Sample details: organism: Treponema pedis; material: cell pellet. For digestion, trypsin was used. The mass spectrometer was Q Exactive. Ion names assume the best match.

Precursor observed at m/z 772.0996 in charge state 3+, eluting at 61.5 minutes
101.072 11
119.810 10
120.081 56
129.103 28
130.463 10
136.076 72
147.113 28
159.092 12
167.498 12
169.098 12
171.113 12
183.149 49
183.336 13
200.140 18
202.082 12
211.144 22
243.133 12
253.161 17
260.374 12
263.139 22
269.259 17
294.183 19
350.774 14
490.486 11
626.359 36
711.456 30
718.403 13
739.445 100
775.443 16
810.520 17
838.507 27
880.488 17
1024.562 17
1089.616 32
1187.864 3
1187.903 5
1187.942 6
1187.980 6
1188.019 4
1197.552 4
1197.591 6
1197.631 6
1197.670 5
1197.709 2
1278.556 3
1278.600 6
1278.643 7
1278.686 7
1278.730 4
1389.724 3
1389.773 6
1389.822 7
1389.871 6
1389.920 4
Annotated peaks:
147.113,y1
294.183,y2
1089.616,y10
880.488,y17^2+
626.359,b6
739.445,b7
838.507,b8
1024.562,b10
718.403,b14^2+
129.103,y1-H2O
775.443,y7-NH3
253.161,b2-NH3
810.520,a8
171.113,int. LG
183.149,int. PI-CO
202.082,int. NS
211.144,int. PI
120.081,immonium F
Match: RLGEVALVADNSPISNTGILFK, fairly high
Modified residues: none
Theoretical neutral mass: 2313.2692 Da
Precursor error: +3.3 ppm
Intensity explained: 57%
From protein: Aminopeptidase (TPE_0456, S5ZK53)
Precursor neutral mass: 2313.277 Da
Order not shown by the fragments: R1-V5, A9-D10, N11-S12, P13-I14, S15-L20